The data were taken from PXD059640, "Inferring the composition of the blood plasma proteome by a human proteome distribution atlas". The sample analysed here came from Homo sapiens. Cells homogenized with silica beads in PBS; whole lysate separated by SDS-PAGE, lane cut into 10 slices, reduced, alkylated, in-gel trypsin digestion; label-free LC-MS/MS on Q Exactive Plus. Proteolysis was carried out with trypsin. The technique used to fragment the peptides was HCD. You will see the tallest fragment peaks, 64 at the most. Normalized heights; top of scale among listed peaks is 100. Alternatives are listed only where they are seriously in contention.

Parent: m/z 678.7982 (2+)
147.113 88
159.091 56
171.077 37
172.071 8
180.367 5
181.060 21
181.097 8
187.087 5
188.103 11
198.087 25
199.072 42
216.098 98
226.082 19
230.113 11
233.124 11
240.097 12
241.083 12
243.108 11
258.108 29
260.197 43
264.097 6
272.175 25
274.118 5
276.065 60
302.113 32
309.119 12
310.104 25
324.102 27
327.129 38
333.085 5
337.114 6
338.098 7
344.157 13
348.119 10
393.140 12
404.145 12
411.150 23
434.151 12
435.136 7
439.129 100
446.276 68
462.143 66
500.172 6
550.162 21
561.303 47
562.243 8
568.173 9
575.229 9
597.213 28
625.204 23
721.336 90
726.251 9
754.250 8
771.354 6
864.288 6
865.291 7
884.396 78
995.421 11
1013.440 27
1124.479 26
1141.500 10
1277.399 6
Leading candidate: TNQEYC(cam)DWIK
Estimated confidence: high, 99%
PTMs: carbamidomethylation on C6; Theoretical neutral mass: 1355.5816 Da; Share of listed intensity explained: 75%; Bonds covered: 8 of 9; From protein: Ubiquitin thioesterase OTU1 (YOD1, Q5VVQ6); Organism: Homo sapiens; Precursor neutral mass: 1355.582 Da; Stretches of unproven order: T1-N2
Ion assignments:
147.113  y1
260.197  y2
446.276  y3
561.303  y4
721.336  y5
884.396  y6
1013.440  y7
1141.500  y8
216.098  b2
344.157  b3
995.421  y7-H2O
1124.479  y8-NH3
562.243  y8-H2O²⁺
198.087  b2-H2O
199.072  b2-NH3
327.129  b3-NH3
188.103  a2
230.113  int QE-CO
240.097  int QE-H2O
243.108  int NQ
258.108  int QE
274.118  int DW-CO
276.065  int C(cam)D
302.113  int DW
324.102  int YC(cam)
439.129  int YC(cam)D
462.143  int C(cam)DW
568.173  int EYC(cam)D
575.229  int C(cam)DWI
625.204  int YC(cam)DW
159.091  imm. W